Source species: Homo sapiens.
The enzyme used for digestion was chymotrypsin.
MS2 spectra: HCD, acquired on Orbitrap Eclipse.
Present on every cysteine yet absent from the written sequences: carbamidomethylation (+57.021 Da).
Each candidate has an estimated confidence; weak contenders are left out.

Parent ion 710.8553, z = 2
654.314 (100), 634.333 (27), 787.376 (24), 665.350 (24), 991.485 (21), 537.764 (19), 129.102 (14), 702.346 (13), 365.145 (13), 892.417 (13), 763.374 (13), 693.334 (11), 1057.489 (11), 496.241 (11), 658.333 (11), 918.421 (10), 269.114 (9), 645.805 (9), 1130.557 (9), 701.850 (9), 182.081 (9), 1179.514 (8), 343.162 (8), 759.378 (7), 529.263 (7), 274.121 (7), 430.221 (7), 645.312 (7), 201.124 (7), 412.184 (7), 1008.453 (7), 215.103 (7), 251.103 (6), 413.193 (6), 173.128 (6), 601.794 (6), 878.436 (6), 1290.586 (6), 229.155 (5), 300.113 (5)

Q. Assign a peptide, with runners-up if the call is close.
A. LCRVEEMRQSL
Confidence: firm, 99%

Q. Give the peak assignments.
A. 654.31 [y10^2] | 634.33 [y5] | 787.38 [b6] | 991.49 [y8] | 537.76 [b8^2] | 702.35 [prec-NH3^2] | 892.42 [y7] | 763.37 [y6] | 1057.49 [b8-NH3] | 496.24 [y8^2] | 658.33 [b5] | 918.42 [b7] | 645.81 [y10-NH3^2] | 1130.56 [y9-NH3] | 701.85 [prec-H2O^2] | 759.38 [a6] | 274.12 [b2] | 430.22 [b3] | 645.31 [b10^2] | 201.12 [y2-H2O] | 413.19 [b3-NH3] | 601.79 [b9^2] | 1290.59 [y10-NH3]

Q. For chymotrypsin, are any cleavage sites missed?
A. 1 left uncut: after L1.

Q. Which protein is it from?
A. NADH dehydrogenase [ubiquinone] iron-sulfur protein 2, mitochondrial (NDUFS2, O75306), residues 331 to 341.

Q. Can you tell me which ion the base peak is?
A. The ion y10^2 accounts for m/z 654.314: the last 10 residues (CRVEEMRQSL), charge 2+.

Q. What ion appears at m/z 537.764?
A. The m/z 537.764 peak is b8^2, meaning the first 8 residues (LCRVEEMR), charge 2+.